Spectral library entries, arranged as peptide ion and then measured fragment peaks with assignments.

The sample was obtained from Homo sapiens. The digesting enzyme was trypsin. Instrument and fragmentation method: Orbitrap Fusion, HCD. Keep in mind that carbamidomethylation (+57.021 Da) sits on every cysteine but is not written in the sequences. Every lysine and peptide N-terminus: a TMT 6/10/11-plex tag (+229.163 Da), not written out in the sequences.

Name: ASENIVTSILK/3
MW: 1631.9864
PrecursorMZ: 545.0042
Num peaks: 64
110.071 29
120.081 26
136.076 61
171.077 22 internal-TS-H2O
173.128 54 internal-VT-CO
173.458 102
175.119 16
181.097 14
183.113 39 internal-VT-H2O
189.087 26 internal-TS
201.124 47 internal-VT
230.170 80 tag ion
232.140 18
246.156 43
248.181 45
252.134 25
270.144 16
283.143 21
284.160 30
301.206 19 b1
301.725 16 y3^2
316.166 45
345.224 23
350.196 16
358.710 17
372.708 96
375.272 27
376.275 491 y1
388.238 24 b2
422.242 71
444.293 21
463.760 48
472.766 64
488.357 35
489.360 999 y2
493.281 15
498.271 26
507.276 28
515.331 17
517.281 112 b3
572.352 93
576.244 24
602.444 161 y3
603.332 33 a4
630.322 39
631.325 947 b4
689.476 233 y4
707.355 31
716.415 157 a5
719.422 29
743.408 35
744.409 948 b5
754.502 20
772.516 21 y5-H2O
789.521 23
790.524 495 y5
843.478 189 b6
882.484 22
889.592 52 y6
926.514 25 b7-H2O
944.525 39 b7
995.536 35
1013.547 176 b8-H2O
1031.561 46 b8
Reliability: 0.99

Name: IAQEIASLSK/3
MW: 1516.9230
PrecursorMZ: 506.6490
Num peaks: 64
102.055 53 E immonium
110.071 16
120.081 70
132.102 17
136.075 13
159.076 18 internal-AS
173.128 86 internal-SL-CO
173.456 61
175.119 25
197.128 18
201.123 45 internal-SL
212.103 18
221.128 14
230.170 71 tag ion
240.098 31
241.082 32
247.129 18
254.150 33
257.681 13
271.679 34
288.700 12 y3^2
305.160 15
315.258 16 a1
322.187 25
323.210 15 y4-H2O^2
336.200 89
343.254 48 b1
369.739 16
376.276 231 y1
378.744 18
392.742 49
414.291 93 b2
428.261 18
431.317 30
432.247 12
445.297 15 y2-H2O
453.227 30
462.306 32
463.308 812 y2
470.204 18
524.265 54
542.350 208 b3
576.392 170 y3
595.310 34
625.313 48
643.398 78 a4
645.412 30 y4-H2O
654.368 15 b4-NH3
662.421 13
663.425 333 y4
666.348 73
670.390 38
671.393 999 b4
716.451 61 y5-H2O
733.460 13
734.462 252 y5
756.484 27 a5
772.379 24
784.477 196 b5
855.514 108 b6
880.445 21
914.547 17 a7
924.536 203 b7-H2O
942.545 89 b7
Reliability: 0.99

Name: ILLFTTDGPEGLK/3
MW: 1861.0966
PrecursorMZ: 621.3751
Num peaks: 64
120.081 269 F immonium
155.081 113 internal-GP
173.451 33
173.461 253
175.118 56
183.149 113
185.091 40
199.108 104 internal-PE-CO
224.103 40
227.103 175 internal-PE
230.170 192 tag ion
231.112 44
270.108 38 internal-DGP
274.104 61 internal-TDG
284.123 128 internal-GPE
300.119 33
315.260 85 a1
343.254 228 b1
376.275 746 y1
377.736 76 y5-H2O^2
386.742 262 y5^2
415.253 48 y6^2
415.754 53
441.785 47
442.322 123
450.792 47
456.338 363 b2
482.296 44
482.793 53
489.360 333 y2
545.378 32
546.381 999 y3
555.406 92
568.420 34
569.422 766 b3
579.289 149
585.335 54
590.317 43
657.413 169 y4-H2O
670.431 95
675.424 341 y4
681.414 72
688.497 73 a4
692.372 83
716.492 637 b4
727.455 105
763.421 47
772.477 361 y5
793.421 525
799.529 146 b5-H2O
813.502 58
817.539 291 b5
829.500 185 y6
841.499 463
900.576 87 b6-H2O
906.504 57
918.590 53 b6
926.511 53 y7-H2O
944.525 107 y7
1003.558 64
1033.613 291 b7
1045.578 39 y8
1072.625 46 b8-H2O
1090.635 287 b8
Reliability: 0.99

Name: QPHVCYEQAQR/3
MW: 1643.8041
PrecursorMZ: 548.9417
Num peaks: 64
110.071 60 H immonium
117.102 24
133.043 30 C(cam) immonium
136.075 18 Y immonium
173.459 59
175.119 98 y1
207.124 31 internal-PH-CO
230.170 52 tag ion
232.111 20 internal-VC-CO
235.118 37 internal-PH
260.106 40 internal-VC
274.162 41
274.679 26
282.175 48
282.676 999
286.151 23 y2-NH3
296.106 47 internal-CY-CO
296.173 26
296.674 609 b3^2
303.177 25 y2
324.101 26 internal-CY
330.233 25 a1
332.211 73
346.208 114 b4^2
358.229 301 b1
374.215 58 y3
380.719 70
412.226 79
426.224 128 b5^2
453.144 23 internal-CYE
455.281 79 b2
477.709 22 y7^2
484.262 16 y4-H2O
485.246 22 y4-NH3
493.757 26
502.273 157 y4
507.754 31 b6^2
518.310 24
518.814 24
543.270 17 precursor-NH3^3
558.279 15
564.346 85 a3
572.277 78 b7^2
580.791 23
591.339 20
592.341 447 b3
595.773 17 y9^2
613.305 33 y5-H2O
631.316 195 y5
636.307 41 b8^2
644.299 55 y10^2
663.414 21 a4
671.826 21 b9^2
691.409 70 b4
794.380 367 y6
863.400 25
866.575 16
936.396 25 y7-H2O
937.388 61 y7-NH3
937.614 93
938.615 131
954.411 740 y7
1053.479 252 y8
1190.537 17 y9
Reliability: 0.99

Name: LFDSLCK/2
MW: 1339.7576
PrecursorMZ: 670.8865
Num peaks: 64
110.071 50
120.081 65 F immonium
131.515 30
131.627 28
131.738 28
131.849 29
133.043 25 C(cam) immonium
136.076 34
159.091 26
167.719 28
173.149 63
173.451 43
173.461 310
175.119 27
175.157 34
176.159 39
186.153 23
188.159 27
229.167 48
230.170 937 tag ion
248.181 65
315.259 230 a1
343.254 460 b1
376.276 288 y1
404.331 25
404.364 24
462.327 49 a2
473.328 29
490.324 193 b2
524.823 40
525.324 41
533.364 26
536.306 269 y2
604.349 27
605.350 942 b3
625.384 75
649.391 127 y3
661.882 106 precursor-H2O^2
662.380 120 precursor-H2O^2 isotope
674.379 25
692.381 185 b4
718.413 24 y4-H2O
724.390 25
735.419 25
736.423 910 y4
777.468 69 a5
805.467 159 b5
834.437 27
844.399 26
851.450 315 y5
937.504 56 a6
965.494 109 b6
983.508 176
997.514 25
998.518 740 y6
1111.603 234
1165.618 58
1166.622 91
1168.626 94
1182.639 429
1183.640 930
1183.804 23
1185.647 999
1186.487 28
Reliability: 0.99

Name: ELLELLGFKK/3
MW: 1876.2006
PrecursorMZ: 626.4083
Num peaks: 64
120.081 33 F immonium
136.076 28
156.600 20
173.150 24
173.453 68
173.463 102
175.119 37
230.170 279 tag ion
331.218 51 a1
359.213 177 b1
367.270 35 y2^2
376.276 129 y1
440.805 47 y3^2
468.815 19
469.316 177 y4^2
472.297 127 b2
473.330 20
525.859 80 y5^2
561.279 21
582.400 143 y6^2
585.382 105 b3
620.405 67 precursor-H2O^3
646.923 103 y7^2
686.431 22 a4
703.463 141 y8^2
714.425 235 b4
718.438 31
733.537 43 y2
747.360 21
751.475 71 b9^2
760.006 204 y9^2
760.991 67
780.498 42
782.512 35
783.507 39
824.024 23
824.528 204
827.510 168 b5
851.535 47
852.036 60
853.041 66
859.558 27
860.047 424
860.547 999
876.547 29
880.605 25 y3
893.579 21
896.592 21
937.625 184 y4
940.591 103 b6
967.445 27
997.618 48 b7
1050.714 54 y5
1093.636 30
1094.640 39
1138.718 20
1163.793 23 y6
1251.806 23
1560.955 26
1561.956 28
1562.965 53
1564.958 31
1566.981 48
1568.978 49
Reliability: 0.99